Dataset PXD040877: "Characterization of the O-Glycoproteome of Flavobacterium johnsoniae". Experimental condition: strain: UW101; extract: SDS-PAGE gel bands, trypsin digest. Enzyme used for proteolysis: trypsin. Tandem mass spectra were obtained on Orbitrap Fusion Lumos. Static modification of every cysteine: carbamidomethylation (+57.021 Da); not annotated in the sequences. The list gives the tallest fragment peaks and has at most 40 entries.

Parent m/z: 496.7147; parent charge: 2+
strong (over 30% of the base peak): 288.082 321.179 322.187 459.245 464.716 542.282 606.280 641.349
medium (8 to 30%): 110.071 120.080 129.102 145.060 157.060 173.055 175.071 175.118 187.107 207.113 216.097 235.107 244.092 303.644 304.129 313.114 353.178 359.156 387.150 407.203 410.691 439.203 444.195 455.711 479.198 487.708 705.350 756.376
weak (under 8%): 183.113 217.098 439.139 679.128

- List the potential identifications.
  DGDVM[Oxidation]HFR
ID confidence: high, 99%

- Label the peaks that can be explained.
  175.118 = y1, 322.187 = y2, 459.245 = y3, 606.280 = y4, 303.644 = y4^2+, 705.350 = y5, 353.178 = y5^2+, 410.691 = y6^2+, 439.203 = y7^2+, 173.055 = b2, 288.082 = b3, 387.150 = b4, 542.282 = y4-CH4SO, 641.349 = y5-CH4SO, 321.179 = y5-CH4SO^2+, 756.376 = y6-CH4SO, 407.203 = y7-CH4SO^2+, 145.060 = a2, 359.156 = a4, 464.716 = prec-CH4SO^2+, 487.708 = prec-H2O^2+, 110.071 = imm. H, 120.080 = imm. F

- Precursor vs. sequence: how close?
  Referenced to the computed m/z of 496.7164, the error is -3.3 ppm.

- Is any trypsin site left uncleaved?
  Missed cleavages: none.

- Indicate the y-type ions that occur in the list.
  y1, y2, y3, y4, y5, y6 and y7.